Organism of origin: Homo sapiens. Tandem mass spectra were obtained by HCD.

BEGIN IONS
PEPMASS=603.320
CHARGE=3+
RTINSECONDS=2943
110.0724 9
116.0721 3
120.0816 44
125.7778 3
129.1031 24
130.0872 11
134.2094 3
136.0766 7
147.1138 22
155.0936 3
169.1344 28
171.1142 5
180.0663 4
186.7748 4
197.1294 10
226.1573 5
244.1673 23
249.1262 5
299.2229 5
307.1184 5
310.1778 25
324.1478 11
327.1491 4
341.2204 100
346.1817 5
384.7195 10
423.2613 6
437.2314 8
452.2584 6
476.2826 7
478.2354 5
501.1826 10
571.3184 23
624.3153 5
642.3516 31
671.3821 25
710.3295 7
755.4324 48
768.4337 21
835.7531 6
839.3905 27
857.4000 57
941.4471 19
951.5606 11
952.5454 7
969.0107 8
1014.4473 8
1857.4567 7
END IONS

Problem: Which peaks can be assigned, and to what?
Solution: immonium H (110.0724), immonium F (120.0816), y1-H2O (129.1031), y1-NH3 (130.0872), y1 (147.1138), internal-PV-CO (169.1344), y3++ (171.1142), internal-PV (197.1294), y2-H2O (226.1573), y2 (244.1673), b2 (324.1478), y3 (341.2204), b3 (437.2314), y4-H2O (452.2584), y9++ (476.2826), y5 (571.3184), y6 (642.3516), b6 (710.3295), y7 (755.4324), b7-H2O (839.3905), b7 (857.4000), y9 (951.5606)

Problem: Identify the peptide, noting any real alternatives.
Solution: WHLEGSFPVLATEPPK (0.99)

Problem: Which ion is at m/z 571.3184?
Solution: m/z 571.3184 is assigned as y5, that is, the last 5 residues (TEPPK), charge 1+.

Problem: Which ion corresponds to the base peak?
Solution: At m/z 341.2204 the ion is y3, which denotes the last 3 residues (PPK), charge 1+.